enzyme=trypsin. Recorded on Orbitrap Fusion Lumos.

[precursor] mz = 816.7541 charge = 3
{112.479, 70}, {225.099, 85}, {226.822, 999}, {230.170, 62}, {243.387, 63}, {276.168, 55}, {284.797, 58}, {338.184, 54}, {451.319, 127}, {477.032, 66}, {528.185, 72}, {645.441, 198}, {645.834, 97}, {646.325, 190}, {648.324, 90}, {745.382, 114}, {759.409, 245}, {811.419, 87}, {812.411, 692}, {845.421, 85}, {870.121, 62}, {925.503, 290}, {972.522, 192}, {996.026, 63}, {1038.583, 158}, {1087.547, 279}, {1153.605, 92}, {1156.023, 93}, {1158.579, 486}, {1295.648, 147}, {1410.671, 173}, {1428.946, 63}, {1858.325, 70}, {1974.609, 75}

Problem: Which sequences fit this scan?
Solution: [+304.2071]-SSFADILN[+0.9840]HADNVINQQTR (confidence 99%)

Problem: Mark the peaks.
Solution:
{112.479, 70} [none], {225.099, 85} [none], {226.822, 999} [none], {230.170, 62} [none], {243.387, 63} [none], {276.168, 55} [y(2)], {284.797, 58} [none], {338.184, 54} [none], {451.319, 127} [none], {477.032, 66} [none], {528.185, 72} [none], {645.441, 198} [none], {645.834, 97} [b(9)^2+], {646.325, 190} [y(5)], {648.324, 90} [y(11)^2+], {745.382, 114} [none], {759.409, 245} [y(6)], {811.419, 87} [none], {812.411, 692} [b(5)], {845.421, 85} [b(13)^2+], {870.121, 62} [none], {925.503, 290} [b(6)], {972.522, 192} [y(8)], {996.026, 63} [none], {1038.583, 158} [b(7)], {1087.547, 279} [y(9)], {1153.605, 92} [b(8)], {1156.023, 93} [none], {1158.579, 486} [y(10)], {1295.648, 147} [y(11)], {1410.671, 173} [y(12)], {1428.946, 63} [none], {1858.325, 70} [none], {1974.609, 75} [none]

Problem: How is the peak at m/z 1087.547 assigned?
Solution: m/z: 1087.547 | Ion: y(9) | Description: the last 9 residues (DNVINQQTR), charge 1+

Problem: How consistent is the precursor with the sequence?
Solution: The theoretical value, m/z 816.7528, yields a relative error of +1.6 ppm.

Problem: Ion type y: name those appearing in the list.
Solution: y2, y5, y6, y8, y9, y10, y11 and y12.